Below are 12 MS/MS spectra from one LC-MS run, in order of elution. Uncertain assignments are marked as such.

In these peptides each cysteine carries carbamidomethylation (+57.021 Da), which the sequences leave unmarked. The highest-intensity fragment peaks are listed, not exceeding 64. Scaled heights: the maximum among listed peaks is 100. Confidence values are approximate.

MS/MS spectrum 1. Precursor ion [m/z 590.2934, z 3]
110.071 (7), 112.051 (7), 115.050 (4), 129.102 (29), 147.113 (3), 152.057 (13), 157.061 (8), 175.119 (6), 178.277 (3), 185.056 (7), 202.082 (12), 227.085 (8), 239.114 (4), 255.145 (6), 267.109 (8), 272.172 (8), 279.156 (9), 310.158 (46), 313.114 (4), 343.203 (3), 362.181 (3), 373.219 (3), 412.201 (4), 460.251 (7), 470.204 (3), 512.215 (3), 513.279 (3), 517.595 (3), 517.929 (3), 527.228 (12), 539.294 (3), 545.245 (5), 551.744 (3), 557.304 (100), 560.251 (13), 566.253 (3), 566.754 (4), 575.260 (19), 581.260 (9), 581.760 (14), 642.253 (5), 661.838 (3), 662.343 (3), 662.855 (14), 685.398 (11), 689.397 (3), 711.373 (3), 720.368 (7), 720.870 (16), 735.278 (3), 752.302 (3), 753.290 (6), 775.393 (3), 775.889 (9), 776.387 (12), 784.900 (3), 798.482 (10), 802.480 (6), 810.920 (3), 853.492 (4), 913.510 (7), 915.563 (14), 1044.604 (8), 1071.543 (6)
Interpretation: SNQN[Deamidated]GK[Biotin]DLKPSTPR, 90%
Peak labels: 175.119 y1; 272.172 y2; 373.219 y3; 460.251 y4; 557.304 y5; 279.156 y5(2+); 685.398 y6; 343.203 y6(2+); 798.482 y7; 913.510 y8; 662.855 y10(2+); 720.368 y11(2+); 202.082 b2; 255.145 y2-NH3; 539.294 y5-H2O; 775.393 y12-H2O(2+); 775.889 y12-NH3(2+); 185.056 b2-NH3; 313.114 b3-NH3; 412.201 int(GK[Biotin]); 470.204 int(K[Biotin]D); 527.228 int(N[Deamidated]GK[Biotin]); 642.253 int(N[Deamidated]GK[Biotin]D); 776.387 y12-NH3(2+)+i

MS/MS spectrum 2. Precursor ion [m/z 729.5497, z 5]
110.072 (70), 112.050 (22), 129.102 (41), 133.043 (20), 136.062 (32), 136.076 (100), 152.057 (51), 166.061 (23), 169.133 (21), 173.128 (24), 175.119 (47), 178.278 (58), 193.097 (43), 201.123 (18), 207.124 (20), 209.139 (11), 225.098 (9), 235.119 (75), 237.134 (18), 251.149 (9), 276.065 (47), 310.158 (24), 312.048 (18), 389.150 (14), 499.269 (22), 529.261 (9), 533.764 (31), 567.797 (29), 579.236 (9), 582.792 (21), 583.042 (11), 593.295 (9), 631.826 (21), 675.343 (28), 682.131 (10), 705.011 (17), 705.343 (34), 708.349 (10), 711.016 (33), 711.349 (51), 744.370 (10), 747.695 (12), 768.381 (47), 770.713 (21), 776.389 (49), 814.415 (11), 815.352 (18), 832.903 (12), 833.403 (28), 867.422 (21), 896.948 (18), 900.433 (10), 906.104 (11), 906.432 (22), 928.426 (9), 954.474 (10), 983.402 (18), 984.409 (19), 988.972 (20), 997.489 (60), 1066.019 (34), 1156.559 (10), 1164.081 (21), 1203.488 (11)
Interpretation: GYPHLCSICDLPVHSNKEWSQHINGASHSRR selected as M+1, 90%
Peak labels: 175.119 y1; 499.269 y9(2+); 567.797 y10(2+); 631.826 y11(2+); 675.343 y12(2+); 768.381 y13(2+); 832.903 y14(2+); 896.948 y15(2+); 997.489 y17(2+); 1066.019 y18(2+); 711.016 y18(3+); 1164.081 y20(2+); 776.389 y20(3+); 815.352 b7; 928.426 b8; 1203.488 b10; 867.422 y8-NH3; 988.972 y17-NH3(2+); 193.097 a2; 900.433 a8; 173.128 int(SI-CO); 201.123 int(SI); 207.124 int(PH-CO); 209.139 int(VH-CO); 225.098 int(HS); 235.119 int(PH); 237.134 int(VH); 251.149 int(HL); 276.065 int(CD); 389.150 int(ICD); 708.349 int(PHLCSI); 110.072 imm H; 133.043 imm C(cam); 136.076 imm Y; 711.349 y18(3+)+i; 833.403 y14(2+)+i

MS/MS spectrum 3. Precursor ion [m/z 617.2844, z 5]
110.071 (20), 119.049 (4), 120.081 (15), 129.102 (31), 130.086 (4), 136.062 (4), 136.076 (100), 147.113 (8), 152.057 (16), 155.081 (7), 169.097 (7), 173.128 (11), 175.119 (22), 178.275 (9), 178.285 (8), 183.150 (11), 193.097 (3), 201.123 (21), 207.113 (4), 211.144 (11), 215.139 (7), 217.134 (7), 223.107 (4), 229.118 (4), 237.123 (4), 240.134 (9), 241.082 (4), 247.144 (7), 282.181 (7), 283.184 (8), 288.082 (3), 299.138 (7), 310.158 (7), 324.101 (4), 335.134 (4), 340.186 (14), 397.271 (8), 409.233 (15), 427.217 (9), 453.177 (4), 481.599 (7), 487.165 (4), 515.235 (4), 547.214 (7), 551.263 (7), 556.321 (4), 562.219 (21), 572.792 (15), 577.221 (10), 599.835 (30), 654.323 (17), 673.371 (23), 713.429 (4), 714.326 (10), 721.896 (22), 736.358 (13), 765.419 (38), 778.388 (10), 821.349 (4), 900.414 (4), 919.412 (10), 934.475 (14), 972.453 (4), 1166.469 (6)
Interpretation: KVCYYYDGDIGNYYYGQGHPMKPHR selected as M+1, 90%
Peak labels: 175.119 y1; 409.233 y3; 765.419 y6; 572.792 y10(2+); 654.323 y11(2+); 551.263 b4; 714.326 b5; 211.144 b2-NH3; 288.082 int(DGD); 335.134 int(GNY); 487.165 int(CYY); 547.214 int(YYYG); 110.071 imm H; 136.076 imm Y

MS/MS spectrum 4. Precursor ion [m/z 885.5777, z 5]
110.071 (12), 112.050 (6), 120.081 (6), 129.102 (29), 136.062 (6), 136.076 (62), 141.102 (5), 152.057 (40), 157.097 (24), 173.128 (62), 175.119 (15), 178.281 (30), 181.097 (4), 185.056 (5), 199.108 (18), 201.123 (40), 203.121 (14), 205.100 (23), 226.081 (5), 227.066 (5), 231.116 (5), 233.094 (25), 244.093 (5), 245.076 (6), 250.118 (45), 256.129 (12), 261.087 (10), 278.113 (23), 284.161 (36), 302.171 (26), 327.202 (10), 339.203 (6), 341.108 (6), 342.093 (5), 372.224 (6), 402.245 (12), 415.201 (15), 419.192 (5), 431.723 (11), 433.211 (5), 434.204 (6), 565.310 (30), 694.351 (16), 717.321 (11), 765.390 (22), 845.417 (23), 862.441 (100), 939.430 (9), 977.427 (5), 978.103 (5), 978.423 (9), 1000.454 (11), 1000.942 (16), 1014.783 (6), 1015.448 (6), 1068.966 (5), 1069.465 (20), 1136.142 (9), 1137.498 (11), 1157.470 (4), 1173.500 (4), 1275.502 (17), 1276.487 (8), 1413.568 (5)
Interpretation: SLTMVEDNEDDDEDGEELLHHHRGSHCSGSGDPAEYNLR selected as M+1, 90%
Peak labels: 175.119 y1; 402.245 y3; 565.310 y4; 694.351 y5; 765.390 y6; 862.441 y7; 431.723 y7(2+); 1068.966 y19(2+); 1137.498 y20(2+); 977.427 y26(3+); 201.123 b2; 302.171 b3; 433.211 b4; 845.417 y7-NH3; 284.161 b3-H2O; 415.201 b4-H2O; 173.128 a2; 203.121 int(MV-CO); 205.100 int(TM-CO); 226.081 int(NE-H2O); 227.066 int(ED-H2O); 231.116 int(MV); 233.094 int(TM); 244.093 int(NE); 245.076 int(ED); 250.118 int(YN-CO); 278.113 int(YN); 110.071 imm H; 136.076 imm Y; 1069.465 y19(2+)+i

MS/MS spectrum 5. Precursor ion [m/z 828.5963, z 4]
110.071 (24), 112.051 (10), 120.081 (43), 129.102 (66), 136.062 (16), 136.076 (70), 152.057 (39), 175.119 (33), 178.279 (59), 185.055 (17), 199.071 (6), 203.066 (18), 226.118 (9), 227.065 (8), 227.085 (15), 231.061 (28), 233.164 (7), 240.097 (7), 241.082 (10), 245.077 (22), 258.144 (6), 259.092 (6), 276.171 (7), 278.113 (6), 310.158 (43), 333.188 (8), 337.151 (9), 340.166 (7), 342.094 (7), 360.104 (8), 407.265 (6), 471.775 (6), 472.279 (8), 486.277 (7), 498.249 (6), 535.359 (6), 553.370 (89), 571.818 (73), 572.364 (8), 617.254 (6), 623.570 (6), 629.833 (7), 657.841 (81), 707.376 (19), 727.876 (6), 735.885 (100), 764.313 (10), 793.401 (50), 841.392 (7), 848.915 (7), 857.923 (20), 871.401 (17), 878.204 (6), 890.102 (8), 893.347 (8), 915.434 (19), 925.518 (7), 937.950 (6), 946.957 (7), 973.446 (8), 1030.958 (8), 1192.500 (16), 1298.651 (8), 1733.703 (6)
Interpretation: FKDDEEEEDDDDDEN[Deamidated]GVGDAELQEQLRR, 90%
Peak labels: 175.119 y1; 572.364 y4; 471.775 y7(2+); 571.818 y9(2+); 657.841 y11(2+); 707.376 y12(2+); 735.885 y13(2+); 793.401 y14(2+); 857.923 y15(2+); 915.434 y16(2+); 276.171 b2; 764.313 b6; 893.347 b7; 925.518 y7-NH3; 848.915 y15-H2O(2+); 617.254 b5-H2O; 342.094 int(DDE-H2O); 360.104 int(DDE); 120.081 imm F; 472.279 y7(2+)+i

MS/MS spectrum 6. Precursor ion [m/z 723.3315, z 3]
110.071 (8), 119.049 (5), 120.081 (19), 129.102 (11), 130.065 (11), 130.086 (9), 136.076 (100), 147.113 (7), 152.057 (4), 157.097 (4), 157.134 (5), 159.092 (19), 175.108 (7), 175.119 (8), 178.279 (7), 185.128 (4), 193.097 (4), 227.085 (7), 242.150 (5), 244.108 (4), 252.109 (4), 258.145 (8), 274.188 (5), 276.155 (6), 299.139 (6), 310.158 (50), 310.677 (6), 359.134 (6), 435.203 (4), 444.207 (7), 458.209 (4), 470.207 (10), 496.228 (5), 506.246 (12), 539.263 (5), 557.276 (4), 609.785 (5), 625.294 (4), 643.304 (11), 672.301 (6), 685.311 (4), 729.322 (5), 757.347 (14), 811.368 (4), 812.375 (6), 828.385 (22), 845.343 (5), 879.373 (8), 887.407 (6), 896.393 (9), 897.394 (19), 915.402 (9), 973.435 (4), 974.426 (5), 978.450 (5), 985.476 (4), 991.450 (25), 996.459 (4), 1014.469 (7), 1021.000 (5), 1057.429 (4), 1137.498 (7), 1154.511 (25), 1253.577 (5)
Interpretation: TTK[Biotin]DGWVYYANHTEEK, 85% or anything else, 15%
Peak labels: 147.113 y1; 276.155 y2; 506.246 y4; 643.304 y5; 757.347 y6; 828.385 y7; 991.450 y8; 496.228 y8(2+); 1154.511 y9; 1253.577 y10; 557.276 b3; 672.301 b4; 729.322 b5; 915.402 b6; 458.209 b6(2+); 1014.469 b7; 129.102 y1-H2O; 130.086 y1-NH3; 258.145 y2-H2O; 625.294 y5-H2O; 973.435 y8-H2O; 974.426 y8-NH3; 539.263 b3-H2O; 897.394 b6-H2O; 996.459 b7-H2O; 175.108 a2; 887.407 a6; 244.108 int(GW); 252.109 int(NH); 359.134 int(DGW); 470.207 int(K[Biotin]D); 110.071 imm H; 136.076 imm Y; 159.092 imm W

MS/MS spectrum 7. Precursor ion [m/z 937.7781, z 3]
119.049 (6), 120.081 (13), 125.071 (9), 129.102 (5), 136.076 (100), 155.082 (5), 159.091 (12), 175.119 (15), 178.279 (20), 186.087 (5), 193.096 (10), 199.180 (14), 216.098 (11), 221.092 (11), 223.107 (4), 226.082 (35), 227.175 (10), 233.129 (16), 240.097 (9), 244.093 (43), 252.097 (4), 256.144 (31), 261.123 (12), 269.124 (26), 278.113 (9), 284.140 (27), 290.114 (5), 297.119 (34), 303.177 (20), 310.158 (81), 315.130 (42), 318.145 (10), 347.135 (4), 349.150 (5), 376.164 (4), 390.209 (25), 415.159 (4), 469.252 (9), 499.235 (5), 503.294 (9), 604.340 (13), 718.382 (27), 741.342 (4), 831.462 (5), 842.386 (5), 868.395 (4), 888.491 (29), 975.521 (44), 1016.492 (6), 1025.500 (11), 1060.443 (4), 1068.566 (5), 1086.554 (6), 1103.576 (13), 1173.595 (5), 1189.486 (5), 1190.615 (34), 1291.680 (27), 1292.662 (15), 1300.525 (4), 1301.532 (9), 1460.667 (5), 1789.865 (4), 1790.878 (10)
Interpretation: ENAYPWPYGSK[Biotin]TSQSGLNTLSQR selected as M+1, 90%
Peak labels: 175.119 y1; 303.177 y2; 390.209 y3; 503.294 y4; 604.340 y5; 718.382 y6; 831.462 y7; 888.491 y8; 975.521 y9; 1103.576 y10; 1190.615 y11; 1789.865 y15; 1025.500 y17(2+); 244.093 b2; 315.130 b3; 1086.554 y10-NH3; 1173.595 y11-NH3; 1016.492 y17-H2O(2+); 226.082 b2-H2O; 297.119 b3-H2O; 1060.443 b9-H2O; 216.098 a2; 186.087 int(NA); 193.096 int(YG-CO); 221.092 int(YG); 233.129 int(YP-CO); 256.144 int(PW-CO); 261.123 int(YP); 284.140 int(PW); 318.145 int(PYG); 349.150 int(NAY); 499.235 int(GSK[Biotin]); 136.076 imm Y; 159.091 imm W; 1790.878 y15+i

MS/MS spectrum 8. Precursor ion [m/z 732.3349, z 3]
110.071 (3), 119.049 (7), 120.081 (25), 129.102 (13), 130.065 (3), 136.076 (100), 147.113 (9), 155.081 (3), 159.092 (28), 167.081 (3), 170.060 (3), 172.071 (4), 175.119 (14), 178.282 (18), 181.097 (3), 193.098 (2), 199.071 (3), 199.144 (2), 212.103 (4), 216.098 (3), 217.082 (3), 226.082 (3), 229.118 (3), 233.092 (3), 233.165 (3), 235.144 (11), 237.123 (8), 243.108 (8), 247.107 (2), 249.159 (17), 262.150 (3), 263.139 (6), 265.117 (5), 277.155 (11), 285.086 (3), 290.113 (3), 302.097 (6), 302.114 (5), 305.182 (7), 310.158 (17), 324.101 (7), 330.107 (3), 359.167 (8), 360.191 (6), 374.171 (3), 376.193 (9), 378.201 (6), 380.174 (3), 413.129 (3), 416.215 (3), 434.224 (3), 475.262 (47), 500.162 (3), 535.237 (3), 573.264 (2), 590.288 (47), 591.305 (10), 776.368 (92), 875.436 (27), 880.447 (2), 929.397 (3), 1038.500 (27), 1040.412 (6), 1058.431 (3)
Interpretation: IYTYSEN[Deamidated]GEVYVWDVNSR, 90%
Peak labels: 175.119 y1; 262.150 y2; 376.193 y3; 475.262 y4; 590.288 y5; 776.368 y6; 875.436 y7; 1038.500 y8; 277.155 b2; 378.201 b3; 1058.431 b9; 359.167 y3-NH3; 573.264 y5-NH3; 380.174 y6-NH3(2+); 360.191 b3-H2O; 1040.412 b9-H2O; 249.159 a2; 199.071 int(SE-H2O); 217.082 int(SE); 229.118 int(EV); 235.144 int(VY-CO); 237.123 int(YT-CO); 247.107 int(YT-H2O); 263.139 int(VY); 265.117 int(YT); 302.097 int(EN[Deamidated]G); 302.114 int(WD); 136.076 imm Y; 159.092 imm W

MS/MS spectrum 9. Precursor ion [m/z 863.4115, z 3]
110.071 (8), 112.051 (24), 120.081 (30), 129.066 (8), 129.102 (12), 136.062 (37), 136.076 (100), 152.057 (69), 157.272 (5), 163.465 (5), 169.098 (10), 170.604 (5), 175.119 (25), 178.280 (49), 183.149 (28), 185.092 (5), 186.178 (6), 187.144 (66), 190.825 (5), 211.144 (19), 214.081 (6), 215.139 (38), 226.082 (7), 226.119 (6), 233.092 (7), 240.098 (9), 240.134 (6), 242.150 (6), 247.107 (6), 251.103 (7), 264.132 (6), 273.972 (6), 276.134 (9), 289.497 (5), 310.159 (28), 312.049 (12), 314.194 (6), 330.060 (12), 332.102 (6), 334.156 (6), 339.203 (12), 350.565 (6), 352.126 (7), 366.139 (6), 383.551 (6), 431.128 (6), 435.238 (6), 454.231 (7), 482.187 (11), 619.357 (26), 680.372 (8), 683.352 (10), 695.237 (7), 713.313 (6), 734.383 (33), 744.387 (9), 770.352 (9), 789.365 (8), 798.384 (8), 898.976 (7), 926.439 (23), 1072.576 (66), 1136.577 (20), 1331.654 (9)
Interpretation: TILEGNCIQYSGDPLQDFTLM[Oxidation]R selected as M+1, 90%
Peak labels: 175.119 y1; 435.238 y3; 683.352 y5; 798.384 y6; 926.439 y7; 1136.577 y9; 215.139 b2; 619.357 y5-CH4SO; 734.383 y6-CH4SO; 1072.576 y9-CH4SO; 1331.654 y12-CH4SO; 770.352 b7-H2O; 187.144 a2; 332.102 int(GNC); 339.203 int(PLQ); 454.231 int(DPLQ); 120.081 imm F; 136.076 imm Y

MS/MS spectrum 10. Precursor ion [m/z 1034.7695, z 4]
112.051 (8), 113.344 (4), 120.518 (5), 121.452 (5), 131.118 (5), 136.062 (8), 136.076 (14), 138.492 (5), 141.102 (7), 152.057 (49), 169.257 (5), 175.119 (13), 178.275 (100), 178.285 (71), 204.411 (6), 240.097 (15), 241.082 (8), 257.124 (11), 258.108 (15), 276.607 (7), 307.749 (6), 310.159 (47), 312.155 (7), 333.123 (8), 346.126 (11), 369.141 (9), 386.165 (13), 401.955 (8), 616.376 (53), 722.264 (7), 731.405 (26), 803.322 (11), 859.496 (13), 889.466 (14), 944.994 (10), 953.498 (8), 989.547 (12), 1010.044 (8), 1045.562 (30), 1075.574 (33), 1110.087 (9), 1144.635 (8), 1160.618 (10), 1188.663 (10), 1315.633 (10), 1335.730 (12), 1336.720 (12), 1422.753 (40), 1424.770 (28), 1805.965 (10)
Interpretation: SEEM[Oxidation]QTVQQEQILQETQALQK[Biotin]SFLSEKDSLLQR selected as M+1, 25% or SEEM[Oxidation]QTVQQEQILQETQALQ[Deamidated]K[Biotin]SFLSEKDSLLQR, 15% or anything else, 60%
Peak labels for the first candidate: 175.119 y1; 616.376 y5; 731.405 y6; 859.496 y7; 1075.574 y9; 1188.663 y10; 1335.730 y11; 1422.753 y12; 346.126 b3; 722.264 b6; 803.322 b7-H2O; 386.165 int(QQE)

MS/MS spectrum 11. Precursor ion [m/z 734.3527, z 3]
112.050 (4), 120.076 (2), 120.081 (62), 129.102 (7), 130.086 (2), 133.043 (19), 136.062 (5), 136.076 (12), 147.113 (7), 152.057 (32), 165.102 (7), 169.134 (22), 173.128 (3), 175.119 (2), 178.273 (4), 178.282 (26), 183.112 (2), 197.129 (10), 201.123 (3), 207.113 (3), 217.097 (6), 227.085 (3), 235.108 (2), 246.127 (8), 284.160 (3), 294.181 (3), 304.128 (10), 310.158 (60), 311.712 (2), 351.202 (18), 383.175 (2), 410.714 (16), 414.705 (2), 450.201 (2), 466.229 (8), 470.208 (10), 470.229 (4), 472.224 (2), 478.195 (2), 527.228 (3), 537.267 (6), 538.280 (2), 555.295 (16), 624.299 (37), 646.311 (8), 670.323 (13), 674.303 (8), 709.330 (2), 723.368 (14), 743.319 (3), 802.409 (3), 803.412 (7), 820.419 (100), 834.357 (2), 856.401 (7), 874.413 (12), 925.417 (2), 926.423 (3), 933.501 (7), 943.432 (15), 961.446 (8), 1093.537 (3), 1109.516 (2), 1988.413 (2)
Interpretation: SIK[Biotin]DGFSFCIPVSADGFK, 90%
Peak labels: 147.113 y1; 294.181 y2; 351.202 y3; 466.229 y4; 537.267 y5; 624.299 y6; 723.368 y7; 820.419 y8; 410.714 y8(2+); 933.501 y9; 1093.537 y10; 201.123 b2; 555.295 b3; 670.323 b4; 874.413 b6; 961.446 b7; 129.102 y1-H2O; 130.086 y1-NH3; 802.409 y8-H2O; 183.112 b2-H2O; 709.330 b5-H2O; 856.401 b6-H2O; 943.432 b7-H2O; 472.224 b7-H2O(2+); 173.128 a2; 169.134 int(PV-CO); 197.129 int(PV); 207.113 int(FS-CO); 217.097 int(FS-H2O); 235.108 int(FS); 284.160 int(PVS); 470.208 int(K[Biotin]D); 527.228 int(K[Biotin]DG); 120.081 imm F; 133.043 imm C(cam)

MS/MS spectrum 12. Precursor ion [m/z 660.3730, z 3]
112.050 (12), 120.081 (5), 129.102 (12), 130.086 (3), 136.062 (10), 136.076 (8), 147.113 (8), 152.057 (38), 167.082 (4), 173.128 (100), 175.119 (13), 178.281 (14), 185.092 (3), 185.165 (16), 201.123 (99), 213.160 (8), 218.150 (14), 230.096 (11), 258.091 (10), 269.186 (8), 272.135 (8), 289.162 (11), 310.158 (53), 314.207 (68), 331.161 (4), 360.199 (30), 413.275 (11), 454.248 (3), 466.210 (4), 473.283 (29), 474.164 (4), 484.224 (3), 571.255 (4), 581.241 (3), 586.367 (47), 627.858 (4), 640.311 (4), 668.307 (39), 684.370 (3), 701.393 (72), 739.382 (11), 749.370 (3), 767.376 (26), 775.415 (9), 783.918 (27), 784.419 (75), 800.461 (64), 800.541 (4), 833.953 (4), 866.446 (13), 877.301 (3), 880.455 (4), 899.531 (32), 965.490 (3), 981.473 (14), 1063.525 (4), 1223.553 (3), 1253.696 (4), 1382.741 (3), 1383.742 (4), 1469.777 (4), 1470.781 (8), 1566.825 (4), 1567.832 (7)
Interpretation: TVIVPSEK[Biotin]VVDLLANR, 90%
Peak labels: 175.119 y1; 289.162 y2; 360.199 y3; 473.283 y4; 586.367 y5; 701.393 y6; 800.461 y7; 899.531 y8; 1253.696 y9; 1382.741 y10; 1469.777 y11; 1566.825 y12; 783.918 y12(2+); 201.123 b2; 314.207 b3; 413.275 b4; 272.135 y2-NH3; 684.370 y6-NH3; 173.128 a2; 167.082 int(PS-H2O); 185.092 int(PS); 185.165 int(VI-CO); 213.160 int(VI); 454.248 int(K[Biotin]V); 466.210 int(EK[Biotin]-H2O); 484.224 int(EK[Biotin]); 571.255 int(SEK[Biotin]); 668.307 int(PSEK[Biotin]); 767.376 int(PSEK[Biotin]V); 866.446 int(PSEK[Biotin]VV); 1383.742 y10+i; 1567.832 y12+i

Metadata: Organism(s): Mus musculus. Proximity labelling (BioID with BioSITe peptide enrichment) in mouse fibroblasts maps proteins at the nuclear lamina and lamin-associated domains (LADs). Cells expressing BirA-m6A-tracer with DD-Dam-LMNB1 were grown with or without shield-1 ligand, and compared with LAP2β-BioID and BirA-m6A-tracer-only controls. Digested with trypsin. Recorded with HCD fragmentation (instrument: LTQ Orbitrap).